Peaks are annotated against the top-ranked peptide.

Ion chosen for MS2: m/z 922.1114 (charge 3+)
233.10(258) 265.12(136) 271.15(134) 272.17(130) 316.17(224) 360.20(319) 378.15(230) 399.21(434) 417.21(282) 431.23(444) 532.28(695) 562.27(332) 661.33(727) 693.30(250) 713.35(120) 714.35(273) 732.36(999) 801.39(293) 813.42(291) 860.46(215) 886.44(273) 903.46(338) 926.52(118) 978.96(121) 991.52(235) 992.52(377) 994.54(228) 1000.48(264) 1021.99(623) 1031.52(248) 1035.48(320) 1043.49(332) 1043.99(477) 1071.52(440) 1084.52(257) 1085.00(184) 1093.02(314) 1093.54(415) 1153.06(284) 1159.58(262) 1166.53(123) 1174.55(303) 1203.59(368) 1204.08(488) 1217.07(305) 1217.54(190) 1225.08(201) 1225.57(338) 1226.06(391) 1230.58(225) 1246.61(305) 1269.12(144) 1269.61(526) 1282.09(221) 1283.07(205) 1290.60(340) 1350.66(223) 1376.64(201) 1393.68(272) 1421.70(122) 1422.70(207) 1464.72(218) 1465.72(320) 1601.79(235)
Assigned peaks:
732.36: y7
661.33: y6
532.28: y5
1043.99: b19-NH3^2
431.23: y4
399.21: b4-H2O
1290.60: y23^2
903.46: y8
1225.57: y22^2 13C
562.27: b5-H2O
1043.49: y19^2
1465.72: y14 13C
360.20: y3
1093.02: y20^2
1246.61: y12
1174.55: y21^2
801.39: y15^2
417.21: b4
886.44: y8-NH3
714.35: y7-H2O
1393.68: y13
1000.48: b9
1159.58: y11
233.10: internal MT
1084.52: y20-NH3^2
1031.52: y9
1601.79: y15
316.17: b3
1282.09: y23-NH3^2
1464.72: y14
1376.64: y13-NH3
1225.08: y22^2
265.12: internal TY
Top candidate: AIMTYVSSFYHAFSGAQK(carb)AETAANR
Estimated confidence: firm, 99%
Formula: C122H182N34O38S
Theoretical neutral mass: 2763.3075 Da
Error: +1.8 ppm
Matched intensity: 57%
Backbone bonds with an ion: 18 of 24

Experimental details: organism=Homo sapiens. Experimental condition: strain: LoVo. Digestion: trypsin. Frag. method: HCD.